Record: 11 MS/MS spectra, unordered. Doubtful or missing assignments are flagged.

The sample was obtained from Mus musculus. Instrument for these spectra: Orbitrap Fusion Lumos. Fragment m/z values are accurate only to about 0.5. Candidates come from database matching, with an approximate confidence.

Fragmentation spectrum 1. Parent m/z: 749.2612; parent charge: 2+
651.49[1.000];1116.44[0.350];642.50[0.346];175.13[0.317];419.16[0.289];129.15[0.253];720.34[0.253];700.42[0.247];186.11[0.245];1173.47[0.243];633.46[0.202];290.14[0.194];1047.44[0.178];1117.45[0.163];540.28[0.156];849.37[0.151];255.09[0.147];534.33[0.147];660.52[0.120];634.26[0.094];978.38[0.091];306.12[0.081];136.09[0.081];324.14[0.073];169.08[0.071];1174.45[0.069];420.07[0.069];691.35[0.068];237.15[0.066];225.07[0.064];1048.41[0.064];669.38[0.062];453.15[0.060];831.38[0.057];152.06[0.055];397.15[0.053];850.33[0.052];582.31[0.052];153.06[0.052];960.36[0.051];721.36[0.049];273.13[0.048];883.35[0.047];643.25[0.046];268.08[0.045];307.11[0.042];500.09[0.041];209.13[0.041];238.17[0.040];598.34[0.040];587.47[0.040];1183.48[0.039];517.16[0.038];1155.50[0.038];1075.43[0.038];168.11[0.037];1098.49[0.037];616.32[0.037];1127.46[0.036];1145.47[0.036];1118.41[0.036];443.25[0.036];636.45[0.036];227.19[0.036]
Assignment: KGS(ph)S(ph)EESVDEDR
Probability correct: 98%
Chemical formula: C51H86N16O32P2
Monoisotopic mass: 1496.5069 Da
Intensity explained: 44%
Backbone bonds with an ion: 10 of 11
Organism: Mus musculus
Interpreted peaks:
651.49[1.000] unknown;1116.44[0.350] unknown;642.50[0.346] unknown;175.13[0.317] y1;419.16[0.289] y3;129.15[0.253] unknown;720.34[0.253] y6;700.42[0.247] precursor-H3PO4^2;186.11[0.245] b2;1173.47[0.243] unknown;633.46[0.202] y5;290.14[0.194] y2;1047.44[0.178] y9-H3PO4;1117.45[0.163] unknown;540.28[0.156] b9^2;849.37[0.151] y7;255.09[0.147] b3-H3PO4;534.33[0.147] y4;660.52[0.120] unknown;634.26[0.094] unknown;978.38[0.091] y8;306.12[0.081] unknown;136.09[0.081] unknown;324.14[0.073] unknown;169.08[0.071] b2-NH3;1174.45[0.069] unknown;420.07[0.069] y3 iso1;691.35[0.068] unknown;237.15[0.066] unknown;225.07[0.064] unknown;1048.41[0.064] y9-H3PO4 iso1;669.38[0.062] unknown;453.15[0.060] unknown;831.38[0.057] y7-H2O;152.06[0.055] unknown;397.15[0.053] unknown;850.33[0.052] y7 iso1;582.31[0.052] unknown;153.06[0.052] unknown;960.36[0.051] y8-H2O;721.36[0.049] y6 iso1;273.13[0.048] y2-NH3;883.35[0.047] unknown;643.25[0.046] unknown;268.08[0.045] unknown;307.11[0.042] unknown;500.09[0.041] unknown;209.13[0.041] unknown;238.17[0.040] unknown;598.34[0.040] unknown;587.47[0.040] unknown;1183.48[0.039] unknown;517.16[0.038] y4-NH3;1155.50[0.038] unknown;1075.43[0.038] unknown;168.11[0.037] b2-H2O;1098.49[0.037] unknown;616.32[0.037] y5-NH3;1127.46[0.036] y9-H2O;1145.47[0.036] y9;1118.41[0.036] unknown;443.25[0.036] unknown;636.45[0.036] unknown;227.19[0.036] unknown

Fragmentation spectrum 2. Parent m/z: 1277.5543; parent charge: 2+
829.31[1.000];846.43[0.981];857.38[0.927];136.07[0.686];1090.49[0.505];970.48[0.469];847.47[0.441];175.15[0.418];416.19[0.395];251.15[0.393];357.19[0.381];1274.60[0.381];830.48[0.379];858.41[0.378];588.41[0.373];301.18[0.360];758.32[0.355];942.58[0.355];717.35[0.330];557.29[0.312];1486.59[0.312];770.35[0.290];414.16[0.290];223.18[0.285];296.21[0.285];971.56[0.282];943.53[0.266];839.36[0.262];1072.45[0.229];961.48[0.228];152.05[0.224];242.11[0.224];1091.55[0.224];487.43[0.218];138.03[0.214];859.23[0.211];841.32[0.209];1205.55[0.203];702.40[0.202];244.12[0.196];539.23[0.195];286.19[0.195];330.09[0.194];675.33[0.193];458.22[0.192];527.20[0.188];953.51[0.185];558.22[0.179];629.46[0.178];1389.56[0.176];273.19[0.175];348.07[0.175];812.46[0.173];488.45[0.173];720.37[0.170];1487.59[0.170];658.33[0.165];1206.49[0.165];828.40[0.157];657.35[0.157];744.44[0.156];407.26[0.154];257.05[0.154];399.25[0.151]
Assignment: VTLQDYHLPDS(ph)DEDEETAIQR
Probability correct: 99%
Chemical formula: C104H161N28O45P
Monoisotopic mass: 2553.0908 Da
Intensity explained: 60%
Backbone bonds with an ion: 14 of 20
Organism: Mus musculus
Interpreted peaks:
829.31[1.000] unknown;846.43[0.981] y7;857.38[0.927] b7;136.07[0.686] imm. Y;1090.49[0.505] y9;970.48[0.469] b8;847.47[0.441] y7 iso1;175.15[0.418] y1;416.19[0.395] y3;251.15[0.393] unknown;357.19[0.381] unknown;1274.60[0.381] y11-H3PO4;830.48[0.379] unknown;858.41[0.378] b7 iso1;588.41[0.373] y5;301.18[0.360] unknown;758.32[0.355] unknown;942.58[0.355] unknown;717.35[0.330] y6;557.29[0.312] b5;1486.59[0.312] y13-H3PO4;770.35[0.290] unknown;414.16[0.290] a4;223.18[0.285] unknown;296.21[0.285] b3-H2O;971.56[0.282] b8 iso1;943.53[0.266] unknown;839.36[0.262] b7-H2O;1072.45[0.229] y9-H2O;961.48[0.228] y8;152.05[0.224] unknown;242.11[0.224] unknown;1091.55[0.224] y9 iso1;487.43[0.218] y4;138.03[0.214] unknown;859.23[0.211] unknown;841.32[0.209] unknown;1205.55[0.203] y10;702.40[0.202] b6-H2O;244.12[0.196] unknown;539.23[0.195] b5-H2O;286.19[0.195] a3;330.09[0.194] unknown;675.33[0.193] b11^2;458.22[0.192] unknown;527.20[0.188] unknown;953.51[0.185] b8-NH3;558.22[0.179] unknown;629.46[0.178] unknown;1389.56[0.176] y12-H3PO4;273.19[0.175] unknown;348.07[0.175] unknown;812.46[0.173] unknown;488.45[0.173] unknown;720.37[0.170] b6;1487.59[0.170] y12;658.33[0.165] unknown;1206.49[0.165] y10 iso1;828.40[0.157] y7-H2O;657.35[0.157] unknown;744.44[0.156] y12^2;407.26[0.154] unknown;257.05[0.154] unknown;399.25[0.151] y3-NH3

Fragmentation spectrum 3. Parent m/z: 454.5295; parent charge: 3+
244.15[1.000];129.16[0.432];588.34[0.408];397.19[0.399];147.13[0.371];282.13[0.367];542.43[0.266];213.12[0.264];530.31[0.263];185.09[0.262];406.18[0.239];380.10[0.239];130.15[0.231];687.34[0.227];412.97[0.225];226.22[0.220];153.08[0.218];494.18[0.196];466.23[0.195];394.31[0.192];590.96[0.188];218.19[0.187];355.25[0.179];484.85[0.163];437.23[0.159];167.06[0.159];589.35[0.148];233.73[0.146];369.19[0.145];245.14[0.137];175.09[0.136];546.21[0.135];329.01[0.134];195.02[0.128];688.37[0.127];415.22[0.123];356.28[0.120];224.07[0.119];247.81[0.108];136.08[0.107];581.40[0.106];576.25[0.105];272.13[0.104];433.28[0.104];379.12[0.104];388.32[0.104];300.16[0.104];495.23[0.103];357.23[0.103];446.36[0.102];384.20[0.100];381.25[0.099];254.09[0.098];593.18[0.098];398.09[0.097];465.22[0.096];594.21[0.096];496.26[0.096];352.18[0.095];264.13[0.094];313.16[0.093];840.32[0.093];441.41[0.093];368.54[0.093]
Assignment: T(ph)PDSGHVSQEPK
Probability correct: 99%
Chemical formula: C53H85N16O24P
Monoisotopic mass: 1360.5660 Da
Intensity explained: 34%
Backbone bonds with an ion: 9 of 11
Organism: Mus musculus
Interpreted peaks:
244.15[1.000] y2;129.16[0.432] y1-H2O;588.34[0.408] y5;397.19[0.399] unknown;147.13[0.371] y1;282.13[0.367] unknown;542.43[0.266] y10^2;213.12[0.264] unknown;530.31[0.263] unknown;185.09[0.262] unknown;406.18[0.239] unknown;380.10[0.239] unknown;130.15[0.231] unknown;687.34[0.227] y6;412.97[0.225] y7^2;226.22[0.220] unknown;153.08[0.218] unknown;494.18[0.196] unknown;466.23[0.195] unknown;394.31[0.192] unknown;590.96[0.188] y11^2;218.19[0.187] unknown;355.25[0.179] y3-H2O;484.85[0.163] y9^2;437.23[0.159] unknown;167.06[0.159] unknown;589.35[0.148] y5 iso1;233.73[0.146] unknown;369.19[0.145] unknown;245.14[0.137] unknown;175.09[0.136] unknown;546.21[0.135] unknown;329.01[0.134] unknown;195.02[0.128] unknown;688.37[0.127] y6 iso1;415.22[0.123] unknown;356.28[0.120] unknown;224.07[0.119] unknown;247.81[0.108] unknown;136.08[0.107] unknown;581.40[0.106] unknown;576.25[0.105] unknown;272.13[0.104] unknown;433.28[0.104] unknown;379.12[0.104] unknown;388.32[0.104] unknown;300.16[0.104] unknown;495.23[0.103] unknown;357.23[0.103] unknown;446.36[0.102] b9-H3PO4^2;384.20[0.100] unknown;381.25[0.099] unknown;254.09[0.098] unknown;593.18[0.098] unknown;398.09[0.097] unknown;465.22[0.096] unknown;594.21[0.096] unknown;496.26[0.096] unknown;352.18[0.095] unknown;264.13[0.094] unknown;313.16[0.093] unknown;840.32[0.093] unknown;441.41[0.093] y8^2;368.54[0.093] unknown

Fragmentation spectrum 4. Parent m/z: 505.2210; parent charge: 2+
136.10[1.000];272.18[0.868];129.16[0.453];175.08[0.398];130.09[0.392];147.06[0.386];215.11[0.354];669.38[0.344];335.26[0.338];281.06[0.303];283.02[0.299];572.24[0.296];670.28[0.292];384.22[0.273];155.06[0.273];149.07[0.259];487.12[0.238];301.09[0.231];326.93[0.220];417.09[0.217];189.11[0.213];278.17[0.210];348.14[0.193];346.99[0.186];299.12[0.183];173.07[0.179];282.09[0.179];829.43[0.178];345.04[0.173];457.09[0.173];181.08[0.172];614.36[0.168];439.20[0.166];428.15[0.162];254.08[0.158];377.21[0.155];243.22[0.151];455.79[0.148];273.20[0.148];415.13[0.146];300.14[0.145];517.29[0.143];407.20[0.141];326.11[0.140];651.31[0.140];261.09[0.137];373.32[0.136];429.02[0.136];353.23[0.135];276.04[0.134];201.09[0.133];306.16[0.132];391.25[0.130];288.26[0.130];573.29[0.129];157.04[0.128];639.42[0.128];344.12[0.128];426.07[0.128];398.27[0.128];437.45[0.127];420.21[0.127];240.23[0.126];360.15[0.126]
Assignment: IEPGSSS(ph)PR
Probability correct: 90%
Close rivals: IEPGSS(ph)SPR (5%)
Chemical formula: C38H65N12O18P
Monoisotopic mass: 1008.4277 Da
Intensity explained: 27%
Backbone bonds with an ion: 4 of 8
Organism: Mus musculus
Interpreted peaks, assuming the first:
136.10[1.000] unknown;272.18[0.868] y2;129.16[0.453] unknown;175.08[0.398] y1;130.09[0.392] unknown;147.06[0.386] unknown;215.11[0.354] a2;669.38[0.344] y7-H3PO4;335.26[0.338] y7-H3PO4^2;281.06[0.303] unknown;283.02[0.299] unknown;572.24[0.296] y6-H3PO4;670.28[0.292] unknown;384.22[0.273] y7^2;155.06[0.273] unknown;149.07[0.259] unknown;487.12[0.238] unknown;301.09[0.231] unknown;326.93[0.220] unknown;417.09[0.217] unknown;189.11[0.213] unknown;278.17[0.210] unknown;348.14[0.193] unknown;346.99[0.186] unknown;299.12[0.183] unknown;173.07[0.179] unknown;282.09[0.179] unknown;829.43[0.178] unknown;345.04[0.173] unknown;457.09[0.173] unknown;181.08[0.172] unknown;614.36[0.168] unknown;439.20[0.166] y3;428.15[0.162] y4-H3PO4;254.08[0.158] y2-H2O;377.21[0.155] unknown;243.22[0.151] b2;455.79[0.148] unknown;273.20[0.148] unknown;415.13[0.146] unknown;300.14[0.145] unknown;517.29[0.143] unknown;407.20[0.141] unknown;326.11[0.140] unknown;651.31[0.140] unknown;261.09[0.137] unknown;373.32[0.136] unknown;429.02[0.136] unknown;353.23[0.135] unknown;276.04[0.134] unknown;201.09[0.133] unknown;306.16[0.132] unknown;391.25[0.130] unknown;288.26[0.130] unknown;573.29[0.129] y6-H3PO4 iso1;157.04[0.128] y1-H2O;639.42[0.128] unknown;344.12[0.128] unknown;426.07[0.128] unknown;398.27[0.128] unknown;437.45[0.127] unknown;420.21[0.127] unknown;240.23[0.126] unknown;360.15[0.126] unknown

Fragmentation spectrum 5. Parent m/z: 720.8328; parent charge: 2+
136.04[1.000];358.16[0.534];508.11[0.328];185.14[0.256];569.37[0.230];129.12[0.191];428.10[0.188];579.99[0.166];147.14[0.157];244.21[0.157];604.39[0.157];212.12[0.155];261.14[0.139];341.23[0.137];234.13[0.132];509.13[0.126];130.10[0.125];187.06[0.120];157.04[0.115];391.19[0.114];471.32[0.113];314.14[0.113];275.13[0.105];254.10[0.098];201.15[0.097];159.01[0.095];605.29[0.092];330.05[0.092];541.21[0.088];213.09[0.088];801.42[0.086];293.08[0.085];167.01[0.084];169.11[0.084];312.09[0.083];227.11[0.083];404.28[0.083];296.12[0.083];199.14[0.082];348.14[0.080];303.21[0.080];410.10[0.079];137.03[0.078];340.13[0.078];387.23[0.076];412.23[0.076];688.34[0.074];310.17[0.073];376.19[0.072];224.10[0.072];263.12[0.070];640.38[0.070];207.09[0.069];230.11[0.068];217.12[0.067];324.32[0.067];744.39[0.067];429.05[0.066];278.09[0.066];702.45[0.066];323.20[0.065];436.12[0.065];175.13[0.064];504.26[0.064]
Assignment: SPS(ph)PTFSWLPNK
Probability correct: 80%
Close rivals: SPSPT(ph)FSWLPNK (15%)
Organism: Mus musculus
Interpreted peaks, assuming the first:
136.04[1.000] unknown;358.16[0.534] y3;508.11[0.328] unknown;185.14[0.256] b2;569.37[0.230] unknown;129.12[0.191] y1-H2O;428.10[0.188] unknown;579.99[0.166] y10-H3PO4^2;147.14[0.157] y1;244.21[0.157] unknown;604.39[0.157] unknown;212.12[0.155] unknown;261.14[0.139] y2;341.23[0.137] y3-NH3;234.13[0.132] unknown;509.13[0.126] unknown;130.10[0.125] unknown;187.06[0.120] unknown;157.04[0.115] a2;391.19[0.114] unknown;471.32[0.113] y4;314.14[0.113] unknown;275.13[0.105] unknown;254.10[0.098] b3-H3PO4;201.15[0.097] unknown;159.01[0.095] imm. W;605.29[0.092] unknown;330.05[0.092] unknown;541.21[0.088] unknown;213.09[0.088] unknown;801.42[0.086] unknown;293.08[0.085] unknown;167.01[0.084] b2-H2O;169.11[0.084] unknown;312.09[0.083] unknown;227.11[0.083] unknown;404.28[0.083] unknown;296.12[0.083] unknown;199.14[0.082] unknown;348.14[0.080] unknown;303.21[0.080] unknown;410.10[0.079] unknown;137.03[0.078] unknown;340.13[0.078] y3-H2O;387.23[0.076] unknown;412.23[0.076] unknown;688.34[0.074] unknown;310.17[0.073] unknown;376.19[0.072] unknown;224.10[0.072] unknown;263.12[0.070] unknown;640.38[0.070] y5-NH3;207.09[0.069] unknown;230.11[0.068] unknown;217.12[0.067] unknown;324.32[0.067] unknown;744.39[0.067] y6;429.05[0.066] unknown;278.09[0.066] unknown;702.45[0.066] unknown;323.20[0.065] unknown;436.12[0.065] unknown;175.13[0.064] unknown;504.26[0.064] unknown

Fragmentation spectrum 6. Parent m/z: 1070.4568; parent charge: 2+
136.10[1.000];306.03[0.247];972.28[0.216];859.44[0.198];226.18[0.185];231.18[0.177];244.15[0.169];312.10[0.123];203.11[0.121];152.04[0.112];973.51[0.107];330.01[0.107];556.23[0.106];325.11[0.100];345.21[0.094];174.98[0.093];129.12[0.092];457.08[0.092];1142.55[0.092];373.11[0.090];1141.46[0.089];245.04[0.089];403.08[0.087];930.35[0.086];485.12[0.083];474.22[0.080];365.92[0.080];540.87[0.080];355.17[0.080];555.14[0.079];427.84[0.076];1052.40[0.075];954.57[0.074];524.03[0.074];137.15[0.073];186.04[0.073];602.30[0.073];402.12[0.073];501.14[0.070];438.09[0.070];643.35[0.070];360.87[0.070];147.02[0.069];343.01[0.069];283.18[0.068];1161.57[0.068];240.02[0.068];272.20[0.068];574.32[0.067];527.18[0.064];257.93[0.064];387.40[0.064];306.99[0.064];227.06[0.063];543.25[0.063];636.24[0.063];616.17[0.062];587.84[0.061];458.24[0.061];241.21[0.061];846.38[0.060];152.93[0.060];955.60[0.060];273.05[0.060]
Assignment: unidentified

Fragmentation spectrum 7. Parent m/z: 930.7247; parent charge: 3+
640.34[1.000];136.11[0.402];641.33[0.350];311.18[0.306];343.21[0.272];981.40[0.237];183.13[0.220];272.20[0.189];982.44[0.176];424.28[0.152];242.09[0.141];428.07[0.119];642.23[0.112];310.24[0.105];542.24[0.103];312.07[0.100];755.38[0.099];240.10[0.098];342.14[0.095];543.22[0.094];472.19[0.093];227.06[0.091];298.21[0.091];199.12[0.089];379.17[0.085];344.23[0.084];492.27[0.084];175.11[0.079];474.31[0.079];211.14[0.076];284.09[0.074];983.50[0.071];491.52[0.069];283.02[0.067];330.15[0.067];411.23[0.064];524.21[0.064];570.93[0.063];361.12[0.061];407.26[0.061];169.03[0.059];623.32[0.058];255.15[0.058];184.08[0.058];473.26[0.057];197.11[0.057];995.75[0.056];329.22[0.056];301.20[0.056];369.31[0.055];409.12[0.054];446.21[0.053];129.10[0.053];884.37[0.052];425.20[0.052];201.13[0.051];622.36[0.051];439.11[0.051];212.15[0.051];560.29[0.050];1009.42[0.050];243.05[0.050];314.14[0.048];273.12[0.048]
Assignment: GAIYSIPIS(ph)EDGGGGSST(ph)PEDPAEAPR
Probability correct: 25%
Close rivals: GAIYSIPIS(ph)EDGGGGSS(ph)TPEDPAEAPR (15%); GAIYSIPISEDGGGGSS(ph)T(ph)PEDPAEAPR (10%); GAIYSIPISEDGGGGS(ph)ST(ph)PEDPAEAPR (10%)
Interpreted peaks, assuming the first:
640.34[1.000] y6;136.11[0.402] imm. Y;641.33[0.350] y6 iso1;311.18[0.306] unknown;343.21[0.272] y3;981.40[0.237] y9;183.13[0.220] unknown;272.20[0.189] y2;982.44[0.176] unknown;424.28[0.152] unknown;242.09[0.141] b3;428.07[0.119] unknown;642.23[0.112] unknown;310.24[0.105] unknown;542.24[0.103] unknown;312.07[0.100] unknown;755.38[0.099] y7;240.10[0.098] unknown;342.14[0.095] unknown;543.22[0.094] y5;472.19[0.093] y4;227.06[0.091] unknown;298.21[0.091] unknown;199.12[0.089] unknown;379.17[0.085] unknown;344.23[0.084] unknown;492.27[0.084] b5;175.11[0.079] y1;474.31[0.079] unknown;211.14[0.076] unknown;284.09[0.074] unknown;983.50[0.071] unknown;491.52[0.069] unknown;283.02[0.067] unknown;330.15[0.067] unknown;411.23[0.064] unknown;524.21[0.064] unknown;570.93[0.063] unknown;361.12[0.061] unknown;407.26[0.061] unknown;169.03[0.059] unknown;623.32[0.058] y6-NH3;255.15[0.058] y2-NH3;184.08[0.058] unknown;473.26[0.057] unknown;197.11[0.057] unknown;995.75[0.056] unknown;329.22[0.056] unknown;301.20[0.056] unknown;369.31[0.055] unknown;409.12[0.054] unknown;446.21[0.053] unknown;129.10[0.053] b2;884.37[0.052] unknown;425.20[0.052] unknown;201.13[0.051] unknown;622.36[0.051] unknown;439.11[0.051] unknown;212.15[0.051] unknown;560.29[0.050] unknown;1009.42[0.050] b20-H2O^2;243.05[0.050] unknown;314.14[0.048] unknown;273.12[0.048] unknown

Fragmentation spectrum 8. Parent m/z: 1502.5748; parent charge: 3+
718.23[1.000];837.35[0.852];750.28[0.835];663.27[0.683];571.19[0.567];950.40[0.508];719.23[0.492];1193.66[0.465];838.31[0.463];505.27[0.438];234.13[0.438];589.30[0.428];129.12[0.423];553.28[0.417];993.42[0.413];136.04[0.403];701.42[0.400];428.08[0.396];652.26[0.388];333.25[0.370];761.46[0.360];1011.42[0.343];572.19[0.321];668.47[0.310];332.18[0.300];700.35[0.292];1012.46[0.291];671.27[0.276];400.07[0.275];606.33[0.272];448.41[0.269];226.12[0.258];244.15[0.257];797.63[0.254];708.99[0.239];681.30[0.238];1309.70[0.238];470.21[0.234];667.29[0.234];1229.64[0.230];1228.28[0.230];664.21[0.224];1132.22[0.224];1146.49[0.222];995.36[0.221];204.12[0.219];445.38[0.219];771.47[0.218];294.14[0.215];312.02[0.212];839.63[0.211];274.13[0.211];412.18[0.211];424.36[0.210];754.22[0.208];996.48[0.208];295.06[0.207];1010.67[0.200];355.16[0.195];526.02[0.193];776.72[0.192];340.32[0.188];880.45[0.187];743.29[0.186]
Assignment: no peptide assigned

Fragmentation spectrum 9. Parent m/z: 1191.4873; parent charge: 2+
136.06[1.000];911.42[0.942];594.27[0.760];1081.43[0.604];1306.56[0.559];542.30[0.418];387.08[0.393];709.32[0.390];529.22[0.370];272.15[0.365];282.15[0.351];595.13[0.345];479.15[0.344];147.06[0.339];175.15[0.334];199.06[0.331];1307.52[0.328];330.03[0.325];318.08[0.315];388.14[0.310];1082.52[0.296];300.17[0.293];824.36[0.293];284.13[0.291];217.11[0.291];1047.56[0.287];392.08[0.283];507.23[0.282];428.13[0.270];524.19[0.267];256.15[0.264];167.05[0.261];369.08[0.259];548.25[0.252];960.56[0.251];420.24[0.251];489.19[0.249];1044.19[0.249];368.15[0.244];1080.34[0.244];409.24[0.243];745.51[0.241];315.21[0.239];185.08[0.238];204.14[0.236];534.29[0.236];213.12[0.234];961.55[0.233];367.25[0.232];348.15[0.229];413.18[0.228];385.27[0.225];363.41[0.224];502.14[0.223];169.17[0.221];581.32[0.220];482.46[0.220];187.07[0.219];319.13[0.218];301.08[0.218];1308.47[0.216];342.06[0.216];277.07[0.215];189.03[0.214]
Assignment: DTTSFEDIS(ph)PQGISDDSSTGSR
Probability correct: 95%
Close rivals: DTTS(ph)FEDISPQGISDDSSTGSR (5%)
Chemical formula: C92H145N26O46P
Monoisotopic mass: 2380.9544 Da
Intensity explained: 40%
Backbone bonds with an ion: 11 of 21
Organism: Mus musculus
Interpreted peaks, assuming the first:
136.06[1.000] unknown;911.42[0.942] y9;594.27[0.760] y6;1081.43[0.604] y11;1306.56[0.559] y13;542.30[0.418] unknown;387.08[0.393] b4-H2O;709.32[0.390] y7;529.22[0.370] unknown;272.15[0.365] unknown;282.15[0.351] unknown;595.13[0.345] y6 iso1;479.15[0.344] unknown;147.06[0.339] unknown;175.15[0.334] y1;199.06[0.331] b2-H2O;1307.52[0.328] y13 iso1;330.03[0.325] unknown;318.08[0.315] b3;388.14[0.310] unknown;1082.52[0.296] y11 iso1;300.17[0.293] b3-H2O;824.36[0.293] y8;284.13[0.291] unknown;217.11[0.291] b2;1047.56[0.287] unknown;392.08[0.283] unknown;507.23[0.282] y5;428.13[0.270] unknown;524.19[0.267] a5;256.15[0.264] unknown;167.05[0.261] unknown;369.08[0.259] unknown;548.25[0.252] unknown;960.56[0.251] unknown;420.24[0.251] y4;489.19[0.249] y5-H2O;1044.19[0.249] unknown;368.15[0.244] unknown;1080.34[0.244] unknown;409.24[0.243] unknown;745.51[0.241] unknown;315.21[0.239] unknown;185.08[0.238] unknown;204.14[0.236] unknown;534.29[0.236] b5-H2O;213.12[0.234] unknown;961.55[0.233] unknown;367.25[0.232] unknown;348.15[0.229] unknown;413.18[0.228] unknown;385.27[0.225] unknown;363.41[0.224] unknown;502.14[0.223] unknown;169.17[0.221] unknown;581.32[0.220] unknown;482.46[0.220] unknown;187.07[0.219] unknown;319.13[0.218] unknown;301.08[0.218] unknown;1308.47[0.216] unknown;342.06[0.216] unknown;277.07[0.215] unknown;189.03[0.214] a2

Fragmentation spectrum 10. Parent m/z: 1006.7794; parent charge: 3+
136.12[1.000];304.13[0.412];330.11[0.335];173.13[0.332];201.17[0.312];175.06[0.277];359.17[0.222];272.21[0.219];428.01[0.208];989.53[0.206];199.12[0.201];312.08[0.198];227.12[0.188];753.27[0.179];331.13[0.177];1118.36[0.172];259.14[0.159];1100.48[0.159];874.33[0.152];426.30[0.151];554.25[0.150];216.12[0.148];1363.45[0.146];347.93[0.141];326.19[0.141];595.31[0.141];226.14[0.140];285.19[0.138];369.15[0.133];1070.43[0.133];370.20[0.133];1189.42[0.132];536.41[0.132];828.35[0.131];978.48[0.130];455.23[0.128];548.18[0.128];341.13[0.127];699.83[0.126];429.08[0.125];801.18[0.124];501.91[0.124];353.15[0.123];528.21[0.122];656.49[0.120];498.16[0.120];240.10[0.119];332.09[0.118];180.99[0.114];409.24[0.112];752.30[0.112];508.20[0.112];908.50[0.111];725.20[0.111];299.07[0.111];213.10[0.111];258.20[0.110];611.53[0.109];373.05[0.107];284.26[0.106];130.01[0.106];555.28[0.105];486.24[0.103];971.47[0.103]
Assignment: unidentified

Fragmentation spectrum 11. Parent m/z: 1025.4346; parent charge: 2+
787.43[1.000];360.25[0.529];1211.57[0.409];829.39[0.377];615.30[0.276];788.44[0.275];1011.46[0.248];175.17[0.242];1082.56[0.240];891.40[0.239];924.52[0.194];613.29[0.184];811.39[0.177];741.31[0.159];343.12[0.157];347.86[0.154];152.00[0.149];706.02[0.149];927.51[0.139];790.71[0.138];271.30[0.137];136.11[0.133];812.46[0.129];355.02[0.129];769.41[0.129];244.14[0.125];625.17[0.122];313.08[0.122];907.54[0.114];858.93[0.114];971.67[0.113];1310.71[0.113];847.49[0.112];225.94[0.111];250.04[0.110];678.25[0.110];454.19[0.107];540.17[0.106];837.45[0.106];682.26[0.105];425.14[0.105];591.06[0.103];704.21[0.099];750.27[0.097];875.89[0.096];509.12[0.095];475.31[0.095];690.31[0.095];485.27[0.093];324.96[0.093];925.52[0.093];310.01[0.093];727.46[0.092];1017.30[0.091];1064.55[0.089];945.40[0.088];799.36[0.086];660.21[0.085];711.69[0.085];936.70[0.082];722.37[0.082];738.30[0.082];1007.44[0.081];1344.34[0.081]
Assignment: SNS(ph)QENVEASHPSQDGKR
Probability correct: 75%
Close rivals: S(ph)NSQENVEASHPSQDGKR (25%)
Organism: Mus musculus
Interpreted peaks, assuming the first:
787.43[1.000] y7;360.25[0.529] y3;1211.57[0.409] y11;829.39[0.377] unknown;615.30[0.276] unknown;788.44[0.275] y7 iso1;1011.46[0.248] y9;175.17[0.242] y1;1082.56[0.240] y10;891.40[0.239] unknown;924.52[0.194] y8;613.29[0.184] unknown;811.39[0.177] a7;741.31[0.159] b7-H3PO4;343.12[0.157] unknown;347.86[0.154] unknown;152.00[0.149] unknown;706.02[0.149] unknown;927.51[0.139] unknown;790.71[0.138] unknown;271.30[0.137] unknown;136.11[0.133] unknown;812.46[0.129] unknown;355.02[0.129] unknown;769.41[0.129] y7-H2O;244.14[0.125] unknown;625.17[0.122] unknown;313.08[0.122] unknown;907.54[0.114] unknown;858.93[0.114] unknown;971.67[0.113] unknown;1310.71[0.113] y12;847.49[0.112] unknown;225.94[0.111] unknown;250.04[0.110] unknown;678.25[0.110] unknown;454.19[0.107] unknown;540.17[0.106] unknown;837.45[0.106] unknown;682.26[0.105] unknown;425.14[0.105] unknown;591.06[0.103] unknown;704.21[0.099] unknown;750.27[0.097] unknown;875.89[0.096] y16-H3PO4^2;509.12[0.095] unknown;475.31[0.095] y4;690.31[0.095] y6;485.27[0.093] unknown;324.96[0.093] unknown;925.52[0.093] y8 iso1;310.01[0.093] unknown;727.46[0.092] unknown;1017.30[0.091] unknown;1064.55[0.089] y10-H2O;945.40[0.088] unknown;799.36[0.086] unknown;660.21[0.085] unknown;711.69[0.085] unknown;936.70[0.082] unknown;722.37[0.082] unknown;738.30[0.082] unknown;1007.44[0.081] unknown;1344.34[0.081] unknown